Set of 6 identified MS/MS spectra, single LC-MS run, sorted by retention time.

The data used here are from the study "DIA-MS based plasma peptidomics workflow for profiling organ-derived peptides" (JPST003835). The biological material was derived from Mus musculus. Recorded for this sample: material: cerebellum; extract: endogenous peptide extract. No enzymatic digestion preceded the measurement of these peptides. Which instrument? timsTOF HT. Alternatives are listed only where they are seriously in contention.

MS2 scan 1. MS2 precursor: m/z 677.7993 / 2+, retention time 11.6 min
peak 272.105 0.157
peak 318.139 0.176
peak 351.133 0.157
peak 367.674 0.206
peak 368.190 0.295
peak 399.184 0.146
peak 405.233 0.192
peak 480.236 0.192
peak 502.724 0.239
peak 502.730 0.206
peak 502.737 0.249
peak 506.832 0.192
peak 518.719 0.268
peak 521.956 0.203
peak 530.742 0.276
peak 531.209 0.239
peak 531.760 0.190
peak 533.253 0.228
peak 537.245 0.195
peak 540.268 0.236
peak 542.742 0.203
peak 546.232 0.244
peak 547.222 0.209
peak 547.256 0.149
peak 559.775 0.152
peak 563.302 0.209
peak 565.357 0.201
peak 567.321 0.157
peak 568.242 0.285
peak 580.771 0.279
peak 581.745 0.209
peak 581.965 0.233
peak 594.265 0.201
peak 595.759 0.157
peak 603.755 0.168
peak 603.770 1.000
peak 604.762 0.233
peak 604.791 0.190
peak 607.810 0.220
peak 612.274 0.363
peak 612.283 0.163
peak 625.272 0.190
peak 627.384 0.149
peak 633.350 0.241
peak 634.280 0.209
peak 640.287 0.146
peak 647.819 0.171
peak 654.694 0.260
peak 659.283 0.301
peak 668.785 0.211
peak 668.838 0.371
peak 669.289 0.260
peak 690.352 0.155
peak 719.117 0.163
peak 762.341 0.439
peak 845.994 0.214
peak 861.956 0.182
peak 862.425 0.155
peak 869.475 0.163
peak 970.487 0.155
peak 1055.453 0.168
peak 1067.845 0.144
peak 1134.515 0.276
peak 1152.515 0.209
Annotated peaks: 351.133 -> y3 +SNM, 1152.515 -> y10, 625.272 -> b6, 762.341 -> b7 +H, 502.737 -> b9 2+ +EL, 518.719 -> y9-NH3 2+, 1134.515 -> y10-H2O, 568.242 -> y10-NH3 2+, 537.245 -> b10-H2O 2+, 594.265 -> b11-H2O 2+, 668.785 -> prec-H2O 2+, 669.289 -> prec-NH3 2+
Putative IDs:
1) AMVEHGHELSNM: highly likely
PTMs: none
Source protein: Phospholipase ABHD3 (Abhd3, Q91ZH7)
Measured neutral mass: 1353.584 Da

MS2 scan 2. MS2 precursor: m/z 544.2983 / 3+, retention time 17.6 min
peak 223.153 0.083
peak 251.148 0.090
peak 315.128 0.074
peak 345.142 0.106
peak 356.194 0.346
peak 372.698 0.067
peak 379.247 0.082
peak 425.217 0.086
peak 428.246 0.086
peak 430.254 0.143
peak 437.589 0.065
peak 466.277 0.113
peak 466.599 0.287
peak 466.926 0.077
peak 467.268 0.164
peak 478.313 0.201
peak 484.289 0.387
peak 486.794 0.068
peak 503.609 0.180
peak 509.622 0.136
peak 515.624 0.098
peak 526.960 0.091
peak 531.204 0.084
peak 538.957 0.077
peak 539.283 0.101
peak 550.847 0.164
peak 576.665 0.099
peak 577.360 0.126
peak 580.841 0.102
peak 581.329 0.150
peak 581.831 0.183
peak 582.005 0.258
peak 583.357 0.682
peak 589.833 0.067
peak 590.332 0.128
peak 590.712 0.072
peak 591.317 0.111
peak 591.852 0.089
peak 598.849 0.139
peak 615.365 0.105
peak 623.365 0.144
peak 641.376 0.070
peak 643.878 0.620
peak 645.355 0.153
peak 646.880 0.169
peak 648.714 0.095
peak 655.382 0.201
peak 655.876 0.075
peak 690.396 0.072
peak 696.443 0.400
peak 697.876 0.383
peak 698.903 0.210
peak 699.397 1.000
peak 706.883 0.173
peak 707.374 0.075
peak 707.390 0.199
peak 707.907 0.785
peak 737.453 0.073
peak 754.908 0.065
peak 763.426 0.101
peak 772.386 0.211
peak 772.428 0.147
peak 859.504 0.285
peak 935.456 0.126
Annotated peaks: 356.194 -> y3 +HLS, 484.289 -> y4 +K, 583.357 -> y5 +V, 696.443 -> y6 +L, 859.504 -> y7 +Y, 430.254 -> y7 2+, 486.794 -> y8 2+ +L, 550.847 -> y9 2+ +K, 615.365 -> y10 2+ +E, 643.878 -> y11 2+ +G, 707.907 -> y12 2+ +Q, 772.428 -> y13 2+ +E, 345.142 -> b3 +SEQ, 531.204 -> b5 +GE, 772.386 -> b7 +KL, 935.456 -> b8 +Y, 706.883 -> b12 2+, 763.426 -> b13 2+ +L, 466.277 -> y4-H2O, 467.268 -> y4-NH3, 698.903 -> y12-H2O 2+, 699.397 -> y12-NH3 2+, 697.876 -> b12-H2O 2+, 754.908 -> b13-NH3 2+, 315.128 -> internal EQG, 379.247 -> internal KHL, 478.313 -> internal LVKH, 707.390 -> b12 2+ isotope
Putative IDs:
1) SEQGEKLYLVKHLS: almost certain
PTMs: none
Measured neutral mass: 1629.873 Da

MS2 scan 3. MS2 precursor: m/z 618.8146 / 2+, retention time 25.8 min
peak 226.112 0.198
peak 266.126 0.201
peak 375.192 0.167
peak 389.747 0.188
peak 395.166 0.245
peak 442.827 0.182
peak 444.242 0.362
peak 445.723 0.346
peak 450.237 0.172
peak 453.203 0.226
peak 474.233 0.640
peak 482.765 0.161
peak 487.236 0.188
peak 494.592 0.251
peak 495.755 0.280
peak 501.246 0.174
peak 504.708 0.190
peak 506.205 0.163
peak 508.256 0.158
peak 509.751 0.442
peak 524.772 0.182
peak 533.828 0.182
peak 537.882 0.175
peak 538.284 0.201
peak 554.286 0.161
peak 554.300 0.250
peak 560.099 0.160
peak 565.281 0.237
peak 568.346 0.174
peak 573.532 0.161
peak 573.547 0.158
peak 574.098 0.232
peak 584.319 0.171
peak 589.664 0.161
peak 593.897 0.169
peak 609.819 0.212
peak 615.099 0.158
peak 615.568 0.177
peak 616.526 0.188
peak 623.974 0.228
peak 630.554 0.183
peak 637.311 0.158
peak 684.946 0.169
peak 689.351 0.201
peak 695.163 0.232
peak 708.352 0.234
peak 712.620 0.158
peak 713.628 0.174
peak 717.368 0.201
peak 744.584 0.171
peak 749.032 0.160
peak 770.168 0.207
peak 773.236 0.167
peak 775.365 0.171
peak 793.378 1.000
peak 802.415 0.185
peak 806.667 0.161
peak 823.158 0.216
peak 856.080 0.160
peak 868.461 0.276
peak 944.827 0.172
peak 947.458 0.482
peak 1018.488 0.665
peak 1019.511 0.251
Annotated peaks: 444.242 -> y5, 450.237 -> b5, 565.281 -> b6 +D, 793.378 -> b8 +DL, 445.723 -> b9 2+ +P, 947.458 -> b10 +G, 474.233 -> b10 2+, 1018.488 -> b11 +A, 509.751 -> b11 2+, 1019.511 -> y10-H2O, 775.365 -> b8-H2O, 609.819 -> prec-H2O 2+, 266.126 -> internal AGH
Putative IDs:
1) AAGHLDDLPGALS: almost certain
PTMs: none
Measured neutral mass: 1235.615 Da

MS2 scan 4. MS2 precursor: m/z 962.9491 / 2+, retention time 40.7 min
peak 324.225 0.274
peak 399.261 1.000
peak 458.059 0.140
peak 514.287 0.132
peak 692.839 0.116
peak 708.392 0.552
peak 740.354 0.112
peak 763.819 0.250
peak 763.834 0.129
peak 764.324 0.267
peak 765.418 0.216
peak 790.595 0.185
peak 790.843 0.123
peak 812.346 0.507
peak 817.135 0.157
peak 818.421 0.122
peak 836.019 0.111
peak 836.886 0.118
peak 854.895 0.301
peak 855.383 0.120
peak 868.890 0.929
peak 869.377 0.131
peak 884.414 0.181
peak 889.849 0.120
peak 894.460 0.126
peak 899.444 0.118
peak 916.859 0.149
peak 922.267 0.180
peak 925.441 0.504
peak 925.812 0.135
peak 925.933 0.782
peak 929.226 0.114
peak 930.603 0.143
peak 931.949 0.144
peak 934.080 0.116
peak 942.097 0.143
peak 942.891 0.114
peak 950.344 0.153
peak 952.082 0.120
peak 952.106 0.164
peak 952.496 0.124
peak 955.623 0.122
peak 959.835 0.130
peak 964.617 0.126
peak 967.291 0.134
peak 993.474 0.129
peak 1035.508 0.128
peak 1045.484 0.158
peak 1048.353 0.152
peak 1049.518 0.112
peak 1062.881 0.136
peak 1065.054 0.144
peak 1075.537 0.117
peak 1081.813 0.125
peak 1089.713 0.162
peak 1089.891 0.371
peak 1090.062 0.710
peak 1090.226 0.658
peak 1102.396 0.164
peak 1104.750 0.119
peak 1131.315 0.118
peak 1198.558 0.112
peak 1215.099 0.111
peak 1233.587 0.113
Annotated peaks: 399.261 -> y4, 514.287 -> y5 +D, 708.392 -> y7 +PP, 765.418 -> y8 +G, 884.414 -> b7, 763.819 -> b13 2+, 812.346 -> b14 2+ +P, 868.890 -> b15 2+ +I, 925.441 -> b16 2+ +L, 324.225 -> internal PIL, 764.324 -> b13 2+ isotope
Putative IDs:
1) SSWWTHVEM(+15.99)GPPDPILG: almost certain
PTMs: oxidation on M9
Source protein: Aspartate aminotransferase, mitochondrial (Got2, P05202)
Measured neutral mass: 1923.884 Da

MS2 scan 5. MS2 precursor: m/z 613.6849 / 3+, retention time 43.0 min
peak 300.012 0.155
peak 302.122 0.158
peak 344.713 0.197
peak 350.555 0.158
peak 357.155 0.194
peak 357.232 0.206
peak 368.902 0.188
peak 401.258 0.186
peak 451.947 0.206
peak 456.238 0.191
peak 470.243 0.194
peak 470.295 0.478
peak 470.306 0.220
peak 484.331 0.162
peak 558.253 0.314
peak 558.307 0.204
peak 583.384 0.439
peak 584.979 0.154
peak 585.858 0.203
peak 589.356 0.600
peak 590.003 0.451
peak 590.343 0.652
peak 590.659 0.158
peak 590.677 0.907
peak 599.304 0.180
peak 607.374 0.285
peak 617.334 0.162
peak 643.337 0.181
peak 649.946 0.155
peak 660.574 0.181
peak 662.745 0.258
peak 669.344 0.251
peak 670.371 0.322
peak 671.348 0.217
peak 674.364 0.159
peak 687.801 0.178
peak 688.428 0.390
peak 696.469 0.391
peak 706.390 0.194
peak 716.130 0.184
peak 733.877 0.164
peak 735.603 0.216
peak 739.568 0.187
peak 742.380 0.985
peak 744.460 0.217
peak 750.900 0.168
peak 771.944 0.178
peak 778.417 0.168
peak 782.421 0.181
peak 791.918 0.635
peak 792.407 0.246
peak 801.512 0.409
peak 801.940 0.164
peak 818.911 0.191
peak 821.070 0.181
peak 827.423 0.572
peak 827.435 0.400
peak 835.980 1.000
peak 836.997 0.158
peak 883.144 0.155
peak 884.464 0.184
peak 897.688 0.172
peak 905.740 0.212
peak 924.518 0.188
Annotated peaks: 744.460 -> y6, 585.858 -> y10 2+, 771.944 -> y13 2+ +MLQ, 835.980 -> y15 2+ +GA, 590.003 -> y16 3+ +P, 669.344 -> b7, 782.421 -> b8 +I, 590.343 -> y16 3+ isotope, 590.677 -> y16 3+ 2nd isotope
Putative IDs:
1) APGAMLQIEALQEVLKK: highly likely
PTMs: none
Source protein: Cocaine- and amphetamine-regulated transcript protein (Cartpt, P56388)
Measured neutral mass: 1838.033 Da
Apparently also in the isolation window: GKDQELLEAARTGNVALVEKLLS/4 at m/z 614.35, with 558.253 -> b5, 589.356 -> y5, 688.428 -> y6, 801.512 -> y7

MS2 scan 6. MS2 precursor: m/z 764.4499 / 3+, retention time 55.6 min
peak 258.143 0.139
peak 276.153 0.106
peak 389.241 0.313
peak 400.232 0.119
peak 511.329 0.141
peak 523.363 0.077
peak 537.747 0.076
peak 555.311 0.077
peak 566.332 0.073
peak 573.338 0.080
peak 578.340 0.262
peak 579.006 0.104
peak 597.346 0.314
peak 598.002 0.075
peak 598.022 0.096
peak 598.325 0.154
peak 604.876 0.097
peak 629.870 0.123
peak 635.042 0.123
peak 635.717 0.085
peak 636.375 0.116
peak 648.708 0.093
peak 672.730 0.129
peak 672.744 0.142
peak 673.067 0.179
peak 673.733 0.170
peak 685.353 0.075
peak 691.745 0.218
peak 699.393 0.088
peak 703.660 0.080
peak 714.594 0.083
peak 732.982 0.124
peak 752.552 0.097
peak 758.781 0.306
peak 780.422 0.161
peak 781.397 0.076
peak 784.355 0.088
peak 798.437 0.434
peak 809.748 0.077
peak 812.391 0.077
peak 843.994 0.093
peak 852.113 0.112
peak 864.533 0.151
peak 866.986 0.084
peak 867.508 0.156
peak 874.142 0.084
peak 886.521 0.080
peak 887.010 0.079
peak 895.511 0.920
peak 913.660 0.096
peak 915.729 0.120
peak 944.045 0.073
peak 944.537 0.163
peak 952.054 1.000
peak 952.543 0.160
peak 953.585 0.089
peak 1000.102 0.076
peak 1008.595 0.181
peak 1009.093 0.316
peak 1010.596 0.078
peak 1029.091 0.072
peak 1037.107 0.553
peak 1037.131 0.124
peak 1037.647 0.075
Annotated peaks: 276.153 -> y3 +GVT, 389.241 -> y4 +I, 598.325 -> b5, 685.353 -> b6 +S, 798.437 -> b7 +L, 895.511 -> b18 2+, 952.054 -> b19 2+ +L, 1008.595 -> b20 2+ +I, 1037.107 -> b21 2+ +G, 258.143 -> y3-H2O, 780.422 -> b7-H2O, 887.010 -> b18-NH3 2+, 758.781 -> prec-NH3 3+, 523.363 -> internal PAKLI, 1009.093 -> b20 2+ isotope
Putative IDs:
1) (+42.01)-ADKQISLPAKLINGGIAGLIGVT: highly likely
PTMs: acetylation on the N-terminus
Source protein: Mitochondrial glutamate carrier 1 (Slc25a22, Q9D6M3)
Measured neutral mass: 2290.328 Da